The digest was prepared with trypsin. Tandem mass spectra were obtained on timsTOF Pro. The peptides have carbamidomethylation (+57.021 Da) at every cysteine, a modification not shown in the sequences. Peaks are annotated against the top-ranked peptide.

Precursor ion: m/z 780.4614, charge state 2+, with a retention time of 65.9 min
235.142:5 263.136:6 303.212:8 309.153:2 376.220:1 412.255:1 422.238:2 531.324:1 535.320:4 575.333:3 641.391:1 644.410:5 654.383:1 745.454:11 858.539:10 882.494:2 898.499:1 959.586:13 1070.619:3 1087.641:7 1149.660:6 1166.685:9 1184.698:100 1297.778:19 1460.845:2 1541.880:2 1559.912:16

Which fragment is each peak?
303.212 is y2, 531.324 is y4, 644.410 is y5, 745.454 is y6, 858.539 is y7, 959.586 is y8, 1087.641 is y9, 1184.698 is y10, 1297.778 is y11, 1460.845 is y12, 263.136 is b2, 376.220 is b3, 1070.619 is y9-NH3, 535.320 is y9-H2O^2, 1166.685 is y10-H2O, 898.499 is b8-H2O, 235.142 is a2, 1559.912 is p, 654.383 is int(PQTITI)

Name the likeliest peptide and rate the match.
  VYLPQTITILDKR, very high

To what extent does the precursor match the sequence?
Theoretical m/z = 780.4614, thus error = 0.0 ppm.

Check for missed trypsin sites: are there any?
Count: 1. Location: after K12.